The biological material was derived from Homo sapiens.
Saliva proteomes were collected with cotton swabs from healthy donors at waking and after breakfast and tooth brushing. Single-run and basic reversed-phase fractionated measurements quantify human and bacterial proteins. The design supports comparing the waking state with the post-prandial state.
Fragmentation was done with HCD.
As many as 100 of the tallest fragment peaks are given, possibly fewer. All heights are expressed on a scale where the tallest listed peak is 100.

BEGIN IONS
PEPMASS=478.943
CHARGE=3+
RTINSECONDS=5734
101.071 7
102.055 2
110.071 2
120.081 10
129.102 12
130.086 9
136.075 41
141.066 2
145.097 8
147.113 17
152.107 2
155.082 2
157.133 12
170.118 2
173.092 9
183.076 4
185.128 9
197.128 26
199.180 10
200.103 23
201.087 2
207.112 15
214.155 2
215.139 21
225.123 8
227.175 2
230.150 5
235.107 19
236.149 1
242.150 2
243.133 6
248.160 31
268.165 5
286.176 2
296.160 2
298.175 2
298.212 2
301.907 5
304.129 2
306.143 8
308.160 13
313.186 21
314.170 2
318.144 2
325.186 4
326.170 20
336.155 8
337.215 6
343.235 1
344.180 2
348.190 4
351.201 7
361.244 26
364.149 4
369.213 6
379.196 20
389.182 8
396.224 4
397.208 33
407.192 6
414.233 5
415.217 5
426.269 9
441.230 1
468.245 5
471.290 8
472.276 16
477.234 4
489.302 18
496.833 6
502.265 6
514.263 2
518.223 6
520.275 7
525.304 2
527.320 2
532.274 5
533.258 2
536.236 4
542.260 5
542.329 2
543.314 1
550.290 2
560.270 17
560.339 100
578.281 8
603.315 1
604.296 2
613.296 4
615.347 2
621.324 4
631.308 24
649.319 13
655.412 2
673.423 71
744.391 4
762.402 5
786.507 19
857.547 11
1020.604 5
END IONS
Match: ELTAYALLAQLTK
Reliability: 99%
Other possibilities: none
Elemental formula: C66H111N15O20
Bonds covered: 11 of 12
Organism: Homo sapiens
Fragment annotation: 147.113 y1, 248.160 y2, 361.244 y3, 489.302 y4, 560.339 y5, 673.423 y6, 337.215 y6++, 786.507 y7, 857.547 y8, 1020.604 y9, 243.133 b2, 344.180 b3, 415.217 b4, 578.281 b5, 649.319 b6, 762.402 b7, 129.102 y1-H2O, 130.086 y1-NH3, 230.150 y2-H2O, 343.235 y3-H2O, 471.290 y4-H2O, 472.276 y4-NH3, 236.149 y4-H2O++, 542.329 y5-H2O, 543.314 y5-NH3, 655.412 y6-H2O, 225.123 b2-H2O, 326.170 b3-H2O, 397.208 b4-H2O, 560.270 b5-H2O, 631.308 b6-H2O, 744.391 b7-H2O, 102.055 a1, 215.139 a2, 550.290 a5, 621.324 a6, 145.097 int. TA-CO, 155.082 int. TA-H2O, 157.133 int. AL-CO, 173.092 int. TA, 185.128 int. AL, 199.180 int. LL-CO, 200.103 int. AQ, 207.112 int. AY-CO, 214.155 int. QL-CO, 227.175 int. LL, 235.107 int. AY, 242.150 int. QL, 268.165 int. LTA-H2O, 286.176 int. LTA, 298.212 int. ALL, 306.143 int. AYA, 313.186 int. LAQ, 318.144 int. TAY-H2O, 336.155 int. TAY, 348.190 int. YAL, 407.192 int. TAYA, 414.233 int. AQLT, 426.269 int. LLAQ, 101.071 Q immonium, 136.075 Y immonium